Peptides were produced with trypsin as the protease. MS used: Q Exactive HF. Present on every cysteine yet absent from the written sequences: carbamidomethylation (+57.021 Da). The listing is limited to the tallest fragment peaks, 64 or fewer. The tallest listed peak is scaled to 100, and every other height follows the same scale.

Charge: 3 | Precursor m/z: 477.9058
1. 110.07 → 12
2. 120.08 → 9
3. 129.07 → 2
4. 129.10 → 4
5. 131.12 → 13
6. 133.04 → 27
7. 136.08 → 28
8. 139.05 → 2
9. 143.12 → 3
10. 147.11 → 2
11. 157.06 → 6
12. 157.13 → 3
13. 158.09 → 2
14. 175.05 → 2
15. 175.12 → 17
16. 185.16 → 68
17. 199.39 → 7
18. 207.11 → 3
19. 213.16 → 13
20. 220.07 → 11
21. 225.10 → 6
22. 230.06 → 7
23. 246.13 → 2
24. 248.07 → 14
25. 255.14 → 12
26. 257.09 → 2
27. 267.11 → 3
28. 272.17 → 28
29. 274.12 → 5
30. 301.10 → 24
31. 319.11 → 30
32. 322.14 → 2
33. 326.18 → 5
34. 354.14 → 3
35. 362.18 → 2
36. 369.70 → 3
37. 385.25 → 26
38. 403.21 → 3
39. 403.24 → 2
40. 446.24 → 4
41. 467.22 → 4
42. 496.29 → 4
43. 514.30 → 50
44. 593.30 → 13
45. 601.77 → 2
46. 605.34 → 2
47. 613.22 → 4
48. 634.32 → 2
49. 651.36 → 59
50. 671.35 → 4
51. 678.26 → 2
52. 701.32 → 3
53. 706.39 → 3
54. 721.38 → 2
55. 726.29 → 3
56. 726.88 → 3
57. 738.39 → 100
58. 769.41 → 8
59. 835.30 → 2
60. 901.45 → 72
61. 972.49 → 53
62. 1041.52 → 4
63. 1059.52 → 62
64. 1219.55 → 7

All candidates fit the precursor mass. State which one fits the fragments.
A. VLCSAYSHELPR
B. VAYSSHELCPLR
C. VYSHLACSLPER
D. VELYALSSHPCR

Candidate A. Tally of matched b and y ions: 13 for A, 2 for B, 3 for C and 1 for D.

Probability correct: 0.99
Fragment matches: 110.07 [Imm-H] | 133.04 [Imm-C(cam)] | 136.08 [Imm-Y] | 158.09 [y1-NH3] | 175.12 [y1] | 185.16 [a2] | 213.16 [b2] | 220.07 [internal CS-CO] | 225.10 [internal SH] | 230.06 [internal CS-H2O] | 246.13 [internal LC-CO] | 248.07 [internal CS] | 255.14 [y2-NH3] | 267.11 [internal HE] | 272.17 [y2] | 274.12 [internal LC] | 301.10 [internal CSA-H2O] | 319.11 [internal CSA] | 322.14 [internal SAY] | 326.18 [y5^2] | 354.14 [internal SHE] | 369.70 [y6^2] | 385.25 [y3] | 467.22 [internal SHEL] | 496.29 [y4-H2O] | 514.30 [y4] | 601.77 [y10-NH3^2] | 634.32 [y5-NH3] | 651.36 [y5] | 738.39 [y6] | 901.45 [y7] | 972.49 [y8] | 1059.52 [y9] | 1219.55 [y10]